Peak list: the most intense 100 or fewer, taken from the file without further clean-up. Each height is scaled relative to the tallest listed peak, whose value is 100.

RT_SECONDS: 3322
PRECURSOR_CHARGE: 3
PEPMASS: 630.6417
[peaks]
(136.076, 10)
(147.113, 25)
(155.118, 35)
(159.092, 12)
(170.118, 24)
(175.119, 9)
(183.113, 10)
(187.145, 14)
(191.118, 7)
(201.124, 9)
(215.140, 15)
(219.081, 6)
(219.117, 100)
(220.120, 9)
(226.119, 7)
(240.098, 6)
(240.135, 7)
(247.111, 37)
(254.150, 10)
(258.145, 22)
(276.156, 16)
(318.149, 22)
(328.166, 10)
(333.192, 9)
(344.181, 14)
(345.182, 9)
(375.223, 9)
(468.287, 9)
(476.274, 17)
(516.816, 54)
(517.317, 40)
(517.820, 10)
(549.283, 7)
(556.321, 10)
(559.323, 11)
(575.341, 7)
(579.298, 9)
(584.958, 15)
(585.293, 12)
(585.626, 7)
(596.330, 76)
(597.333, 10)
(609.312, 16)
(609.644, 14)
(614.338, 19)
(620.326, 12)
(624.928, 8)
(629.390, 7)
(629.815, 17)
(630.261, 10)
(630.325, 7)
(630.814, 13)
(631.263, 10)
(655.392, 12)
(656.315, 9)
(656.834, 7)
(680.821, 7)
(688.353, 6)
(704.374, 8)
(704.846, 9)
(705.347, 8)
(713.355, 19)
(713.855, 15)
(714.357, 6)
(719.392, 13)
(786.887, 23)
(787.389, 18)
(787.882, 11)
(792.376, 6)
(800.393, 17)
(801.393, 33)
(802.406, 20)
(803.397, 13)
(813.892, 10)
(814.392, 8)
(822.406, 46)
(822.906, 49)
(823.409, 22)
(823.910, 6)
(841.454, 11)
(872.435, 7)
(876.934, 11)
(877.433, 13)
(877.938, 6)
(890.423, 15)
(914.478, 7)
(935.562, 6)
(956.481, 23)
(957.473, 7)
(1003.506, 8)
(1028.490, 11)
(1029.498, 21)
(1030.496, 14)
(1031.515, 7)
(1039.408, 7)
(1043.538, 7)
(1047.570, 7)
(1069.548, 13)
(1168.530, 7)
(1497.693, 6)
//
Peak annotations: 219.117 a2, 822.906 y14++ isotope, 822.406 y14++, 247.111 b2, 147.113 y1, 786.887 y13++, 956.481 y8, 318.149 b3, 823.409 y14++ 2nd isotope, 258.145 y2-H2O, 713.355 y12++, 787.389 y13++ isotope, 476.274 y4, 276.156 y2, 609.312 prec-CH4SO+++, 713.855 y12++ isotope, 609.644 prec-CH4SO+++ isotope, 344.181 y6-NH3++, 1069.548 y9, 841.454 y7, 813.892 y14-NH3++, 254.150 b3-CH4SO, 183.113 b2-CH4SO, 220.120 a2 isotope, 704.846 y12-NH3++, 375.223 y3, 705.347 y12-NH3++ isotope, 814.392 y14-NH3++ isotope, 704.374 y6, 1168.530 b10-H2O, 575.341 y5, 823.910 y14++ 3rd isotope, 714.357 y12++ 2nd isotope, 1497.693 b13-H2O
Likeliest peptide: M(+15.99)VAFNNQIDHEVTVEK
Assignment confidence: near certain, 99%
Close rivals: -
Modifications: oxidation on M1 | Chemical formula: C81H128N22O28S | Precursor mass error: +2.3 ppm | Backbone bonds with an ion: 12 of 15 | Order not shown by the fragments: M1-V2, N5-Q7

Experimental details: Sampled organism(s): Homo sapiens. Sample conditions: treatment: SP1 motif DNA; method: label-free; digestion: trypsin and LysC. Proteolytic enzyme: trypsin. Note that fragmentation was by HCD.